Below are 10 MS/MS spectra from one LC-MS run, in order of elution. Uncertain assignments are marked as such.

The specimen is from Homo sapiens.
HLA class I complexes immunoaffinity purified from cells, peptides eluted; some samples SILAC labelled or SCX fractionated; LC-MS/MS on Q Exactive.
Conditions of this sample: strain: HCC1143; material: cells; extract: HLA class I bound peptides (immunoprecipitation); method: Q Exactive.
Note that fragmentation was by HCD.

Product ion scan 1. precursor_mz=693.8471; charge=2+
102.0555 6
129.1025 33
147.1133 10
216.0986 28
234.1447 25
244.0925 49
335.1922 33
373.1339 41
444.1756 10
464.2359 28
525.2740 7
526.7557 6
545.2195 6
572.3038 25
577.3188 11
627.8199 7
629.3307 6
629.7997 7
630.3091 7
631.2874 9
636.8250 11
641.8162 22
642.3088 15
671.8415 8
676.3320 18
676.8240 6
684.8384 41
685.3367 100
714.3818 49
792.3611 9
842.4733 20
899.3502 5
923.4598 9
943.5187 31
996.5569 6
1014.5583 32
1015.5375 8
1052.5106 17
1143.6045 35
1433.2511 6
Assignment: NEEATKHLETSK, 99%
Explained peaks: 102.06 [imm. E], 129.10 [y1-H2O+], 147.11 [y1+], 216.10 [a2+], 234.14 [y2+], 244.09 [b2+], 335.19 [y3+], 373.13 [b3+], 444.18 [b4+], 464.24 [y4+], 526.76 [b9++], 545.22 [b5+], 572.30 [y10++], 577.32 [y5+], 627.82 [y11-H2O++], 636.83 [y11++], 684.84 [precursor-H2O++], 685.34 [precursor-NH3++], 714.38 [y6+], 792.36 [b7-H2O+], 842.47 [y7+], 923.46 [b8+], 943.52 [y8+], 996.56 [y9-H2O+], 1014.56 [y9+], 1052.51 [b9+], 1143.60 [y10+]

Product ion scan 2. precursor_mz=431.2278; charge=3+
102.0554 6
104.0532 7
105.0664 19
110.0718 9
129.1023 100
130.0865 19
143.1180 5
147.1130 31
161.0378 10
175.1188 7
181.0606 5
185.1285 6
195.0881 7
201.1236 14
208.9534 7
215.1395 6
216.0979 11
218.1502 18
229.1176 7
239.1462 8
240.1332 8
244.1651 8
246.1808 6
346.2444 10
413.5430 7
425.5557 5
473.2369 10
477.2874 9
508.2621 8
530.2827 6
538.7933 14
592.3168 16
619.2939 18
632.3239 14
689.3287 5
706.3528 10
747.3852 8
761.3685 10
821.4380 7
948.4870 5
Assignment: SQKEINDMKAK, 99%
Explained peaks: 102.06 [imm. E], 104.05 [imm. M], 129.10 [y1-H2O+], 130.09 [y1-NH3+], 147.11 [y1+], 201.12 [y2-NH3+], 216.10 [b2+], 218.15 [y2+], 239.15 [y4++], 346.24 [y3+], 425.56 [precursor-NH3+++], 473.24 [b4+], 477.29 [y4+], 530.28 [y9-NH3++], 538.79 [y9++], 592.32 [y5+], 689.33 [y6-NH3+], 706.35 [y6+], 948.49 [y8+]

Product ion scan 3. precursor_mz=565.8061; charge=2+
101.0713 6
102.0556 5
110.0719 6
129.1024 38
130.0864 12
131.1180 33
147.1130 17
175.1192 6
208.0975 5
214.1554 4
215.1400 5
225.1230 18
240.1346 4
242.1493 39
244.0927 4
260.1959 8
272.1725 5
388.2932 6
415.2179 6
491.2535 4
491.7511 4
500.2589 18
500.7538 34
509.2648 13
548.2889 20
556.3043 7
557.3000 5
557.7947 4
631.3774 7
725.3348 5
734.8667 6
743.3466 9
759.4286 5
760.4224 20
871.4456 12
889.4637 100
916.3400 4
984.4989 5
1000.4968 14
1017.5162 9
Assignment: LQEENEKLK, 99%
Explained peaks: 101.07 [imm. Q], 102.06 [imm. E], 129.10 [y1-H2O+], 130.09 [y1-NH3+], 147.11 [y1+], 214.16 [a2+], 225.12 [b2-NH3+], 242.15 [b2+], 244.09 [int. EN], 260.20 [y2+], 388.29 [y3+], 500.26 [y8-H2O++], 500.75 [y8-NH3++], 509.26 [y8++], 557.30 [precursor-NH3++], 631.38 [y5+], 760.42 [y6+], 871.45 [y7-H2O+], 889.46 [y7+], 984.50 [b8+], 1000.50 [y8-NH3+], 1017.52 [y8+]

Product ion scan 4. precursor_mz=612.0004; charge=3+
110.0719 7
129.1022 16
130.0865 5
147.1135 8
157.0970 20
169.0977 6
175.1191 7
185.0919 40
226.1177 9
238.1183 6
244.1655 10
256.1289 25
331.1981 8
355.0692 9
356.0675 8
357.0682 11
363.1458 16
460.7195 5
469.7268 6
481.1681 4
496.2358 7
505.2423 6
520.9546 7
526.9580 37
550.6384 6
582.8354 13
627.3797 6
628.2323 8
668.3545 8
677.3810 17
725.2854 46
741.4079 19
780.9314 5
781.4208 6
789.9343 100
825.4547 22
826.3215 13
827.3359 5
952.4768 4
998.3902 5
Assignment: SPAPGAPTRSPSTPAKSPK, 90%
Explained peaks: 129.10 [y1-H2O+], 130.09 [y1-NH3+], 147.11 [y1+], 157.10 [a2+], 169.10 [int. PA], 185.09 [b2+], 226.12 [int. APG], 238.12 [b3-H2O+], 244.17 [y2+], 256.13 [b3+], 331.20 [y3+], 526.96 [y16+++], 550.64 [y17+++], 627.38 [y6+], 677.38 [y13++], 741.41 [y15++], 780.93 [y16-H2O++], 781.42 [y16-NH3++], 789.93 [y16++], 825.45 [y17++]

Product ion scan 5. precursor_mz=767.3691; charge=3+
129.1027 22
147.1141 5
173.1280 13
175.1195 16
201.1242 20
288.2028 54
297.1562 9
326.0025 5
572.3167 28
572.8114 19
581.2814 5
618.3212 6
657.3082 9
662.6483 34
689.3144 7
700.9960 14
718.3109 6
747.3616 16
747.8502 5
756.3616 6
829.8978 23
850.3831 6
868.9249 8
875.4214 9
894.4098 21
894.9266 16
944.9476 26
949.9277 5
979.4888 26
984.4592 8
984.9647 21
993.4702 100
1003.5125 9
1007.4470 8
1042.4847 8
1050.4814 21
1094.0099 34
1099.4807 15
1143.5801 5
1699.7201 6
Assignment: ISNPTEFQNHEKQESQDLR, 99%
Explained peaks: 173.13 [a2+], 175.12 [y1+], 201.12 [b2+], 288.20 [y2+], 297.16 [b3-H2O+], 618.32 [y5+], 662.65 [y16+++], 747.36 [y6+], 747.85 [y12-NH3++], 756.36 [y12++], 829.90 [y13++], 875.42 [y7+], 894.41 [y14++], 944.95 [y15++], 984.46 [y16-H2O++], 984.96 [y16-NH3++], 993.47 [y16++], 1003.51 [y8+], 1050.48 [y17++], 1094.01 [y18++]

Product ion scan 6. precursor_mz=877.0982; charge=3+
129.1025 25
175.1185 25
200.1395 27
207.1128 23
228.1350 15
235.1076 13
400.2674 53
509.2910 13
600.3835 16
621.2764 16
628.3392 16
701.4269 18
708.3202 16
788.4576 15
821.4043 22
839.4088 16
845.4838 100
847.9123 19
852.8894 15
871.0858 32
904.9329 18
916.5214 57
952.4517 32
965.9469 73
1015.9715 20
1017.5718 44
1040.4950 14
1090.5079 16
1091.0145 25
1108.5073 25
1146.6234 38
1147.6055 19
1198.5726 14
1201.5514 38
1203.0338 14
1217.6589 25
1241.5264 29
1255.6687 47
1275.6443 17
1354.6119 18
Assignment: SFSKEELMSSDLEETAGSTSIPKR, 99%
Explained peaks: 175.12 [y1+], 207.11 [a2+], 235.11 [b2+], 400.27 [y3+], 509.29 [y10++], 600.38 [y5+], 621.28 [b11++], 701.43 [y6+], 708.32 [b6+], 788.46 [y7+], 821.40 [b7+], 839.41 [y16++], 845.48 [y8+], 871.09 [precursor-H2O+++], 904.93 [y17++], 916.52 [y9+], 952.45 [b8+], 1017.57 [y10+], 1090.51 [y20++], 1091.01 [y20++ isotope], 1108.51 [b10-H2O+], 1146.62 [y11+], 1241.53 [b11+], 1275.64 [y12+], 1354.61 [b12+]

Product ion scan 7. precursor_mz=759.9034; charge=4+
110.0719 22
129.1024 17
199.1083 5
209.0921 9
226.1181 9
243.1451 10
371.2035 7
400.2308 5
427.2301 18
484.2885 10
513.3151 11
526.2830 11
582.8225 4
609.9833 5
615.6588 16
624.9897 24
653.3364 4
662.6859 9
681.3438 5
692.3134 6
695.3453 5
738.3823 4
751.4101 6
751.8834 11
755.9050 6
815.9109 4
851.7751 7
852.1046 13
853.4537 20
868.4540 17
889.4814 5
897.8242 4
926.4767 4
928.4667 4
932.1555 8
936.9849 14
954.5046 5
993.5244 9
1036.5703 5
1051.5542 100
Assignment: NKQLPSAGPDKNLVTGDHIPTPQDLPQR, 90%
Explained peaks: 110.07 [imm. H], 199.11 [int. PT], 226.12 [b2-NH3+], 243.15 [b2+], 371.20 [b3+], 400.23 [y3+], 427.23 [y7++], 484.29 [b4+], 513.32 [y4+], 526.28 [y9++], 582.82 [y10++], 624.99 [b18+++], 662.69 [b19+++], 851.78 [y24+++], 852.10 [y24+++ isotope], 853.45 [y7+], 868.45 [b17++], 928.47 [b18-NH3++], 932.16 [y26+++], 936.98 [b18++], 954.50 [y8+], 993.52 [b19++], 1051.55 [y9+]

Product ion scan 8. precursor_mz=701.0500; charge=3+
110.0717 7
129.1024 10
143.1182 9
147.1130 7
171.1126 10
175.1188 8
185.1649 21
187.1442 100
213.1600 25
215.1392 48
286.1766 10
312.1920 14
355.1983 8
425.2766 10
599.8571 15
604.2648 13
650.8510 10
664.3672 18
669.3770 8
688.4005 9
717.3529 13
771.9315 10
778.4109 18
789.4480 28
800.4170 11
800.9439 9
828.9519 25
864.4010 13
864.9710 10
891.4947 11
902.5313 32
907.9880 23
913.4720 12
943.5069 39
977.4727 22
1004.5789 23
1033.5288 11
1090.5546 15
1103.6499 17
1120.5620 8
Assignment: TLASAGGPDNLVLLNPEKYK at M+1, 90%
Explained peaks: 129.10 [y1-H2O+], 147.11 [y1+], 185.16 [int. LV-CO], 187.14 [a2+], 213.16 [int. LV], 215.14 [b2+], 286.18 [b3+], 355.20 [b4-H2O+], 664.37 [y5+], 771.93 [y13++], 778.41 [y6+], 828.95 [y15++], 891.49 [y7+], 907.99 [y17++], 943.51 [y18++], 1004.58 [y8+], 1103.65 [y9+]

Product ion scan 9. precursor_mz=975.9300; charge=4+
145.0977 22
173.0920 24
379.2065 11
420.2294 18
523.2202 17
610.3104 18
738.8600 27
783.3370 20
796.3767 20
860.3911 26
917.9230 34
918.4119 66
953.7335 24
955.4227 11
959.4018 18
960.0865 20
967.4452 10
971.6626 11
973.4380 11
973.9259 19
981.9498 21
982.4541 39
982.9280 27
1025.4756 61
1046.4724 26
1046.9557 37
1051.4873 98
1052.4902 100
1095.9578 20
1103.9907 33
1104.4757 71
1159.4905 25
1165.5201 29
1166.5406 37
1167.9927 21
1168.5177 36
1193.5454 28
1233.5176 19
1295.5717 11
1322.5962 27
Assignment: TAMSTPHVAEPAENEQDEQDENGAEASADLRADAMAK at M+1, 55% / TAMSTPHVAEPAENEQDEQDEN[Deamidated]GAEASADLRADAMAK, 35%
Explained peaks (best match): 145.10 [a2+], 173.09 [b2+], 420.23 [y4+], 610.31 [y12++], 738.86 [y15++], 783.34 [b15++], 860.39 [y17++], 917.92 [y18++], 973.44 [y19-NH3++], 981.95 [y19++], 982.45 [y19++ isotope], 1025.48 [b10+], 1046.47 [y20++], 1103.99 [y21++], 1104.48 [y31+++], 1159.49 [y22-NH3++], 1167.99 [y22++], 1193.55 [b12+], 1322.60 [b13+]

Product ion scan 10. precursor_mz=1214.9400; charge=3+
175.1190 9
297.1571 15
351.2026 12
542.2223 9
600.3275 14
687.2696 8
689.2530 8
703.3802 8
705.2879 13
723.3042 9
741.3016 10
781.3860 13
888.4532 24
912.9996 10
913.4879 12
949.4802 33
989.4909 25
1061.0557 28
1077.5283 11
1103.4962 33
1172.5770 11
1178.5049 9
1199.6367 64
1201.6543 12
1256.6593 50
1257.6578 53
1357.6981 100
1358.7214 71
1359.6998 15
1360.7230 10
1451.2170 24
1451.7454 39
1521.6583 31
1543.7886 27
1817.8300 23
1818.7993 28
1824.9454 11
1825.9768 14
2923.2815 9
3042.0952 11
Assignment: TSAGSYSSPPPAPYSAPQAPALSVTGPITANSEQIAR at M+1, 80% / TSAGSYSSPPPAPYSAPQ[Deamidated]APALSVTGPITANSEQIAR, 10%
Either deamidation, or the instrument picked a heavier isotope.
Explained peaks (best match): 175.12 [y1+], 297.16 [int. APQ], 600.33 [y11++], 703.38 [y6+], 723.30 [b8-H2O+], 741.30 [b8+], 888.45 [y8+], 913.00 [y18++], 989.49 [y9+], 1061.06 [y21++], 1103.50 [b12+], 1199.64 [y11+], 1256.66 [y12+], 1257.66 [y12+ isotope], 1357.70 [y13+], 1521.66 [b16+], 1543.79 [y15+], 1817.83 [b19+], 1824.95 [y18+]